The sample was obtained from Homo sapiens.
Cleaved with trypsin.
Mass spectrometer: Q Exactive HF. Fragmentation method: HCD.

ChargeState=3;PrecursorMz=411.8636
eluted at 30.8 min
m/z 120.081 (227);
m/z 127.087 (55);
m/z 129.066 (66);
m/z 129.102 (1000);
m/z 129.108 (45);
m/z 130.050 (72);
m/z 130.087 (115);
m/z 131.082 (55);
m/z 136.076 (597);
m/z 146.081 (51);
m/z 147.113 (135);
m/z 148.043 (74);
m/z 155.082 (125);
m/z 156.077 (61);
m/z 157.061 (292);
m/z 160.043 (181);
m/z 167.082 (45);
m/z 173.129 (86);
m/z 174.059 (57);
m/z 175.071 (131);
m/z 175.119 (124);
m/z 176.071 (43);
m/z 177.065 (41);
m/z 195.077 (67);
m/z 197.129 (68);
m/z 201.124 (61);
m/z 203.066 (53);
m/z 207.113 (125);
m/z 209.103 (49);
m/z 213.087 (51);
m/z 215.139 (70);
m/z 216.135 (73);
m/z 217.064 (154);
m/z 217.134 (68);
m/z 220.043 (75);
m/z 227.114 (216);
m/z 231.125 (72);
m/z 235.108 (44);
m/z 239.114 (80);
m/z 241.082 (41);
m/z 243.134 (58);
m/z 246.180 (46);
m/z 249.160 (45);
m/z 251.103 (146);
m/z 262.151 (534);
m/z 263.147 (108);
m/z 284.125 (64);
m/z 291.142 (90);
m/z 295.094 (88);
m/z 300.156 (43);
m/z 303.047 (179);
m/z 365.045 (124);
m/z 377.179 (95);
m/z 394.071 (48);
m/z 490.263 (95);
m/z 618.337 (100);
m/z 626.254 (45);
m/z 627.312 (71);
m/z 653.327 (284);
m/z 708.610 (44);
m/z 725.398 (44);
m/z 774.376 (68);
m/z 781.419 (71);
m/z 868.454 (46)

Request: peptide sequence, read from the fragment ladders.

The precursor m/z of 411.8636 at charge 3+ translates to a neutral mass of 1232.569 Da.

y series, C-terminal end first, starting from the mass of water plus a proton (19.018):
y1 175.119: +156.101 = R
y2 262.151: +87.032 = S
y3 377.179: +115.028 = D
y4 490.263: +113.084 = L/I
y5 653.327: +163.064 = Y
y6 781.419: +128.092 = K
y7 868.454: +87.035 = S
Delta (MH+ - last y): 365.12 = a gap, left open

That gives <gap 365.12>SKYLDSR; these steps do not settle the rest. L stands for leucine or isoleucine, which have the same mass.

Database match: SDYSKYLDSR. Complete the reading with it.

SDY accounts for the 365.12 gap (calc. 365.122).
Total: 1232.567 Da calculated, 1232.569 Da from the precursor.

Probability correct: 0.99
Fragment assignments:
136.076  imm(Y)
175.071  a_2
175.119  y_1
203.066  b_2
262.151  y_2
377.179  y_3
490.263  y_4
653.327  y_5
781.419  y_6
868.454  y_7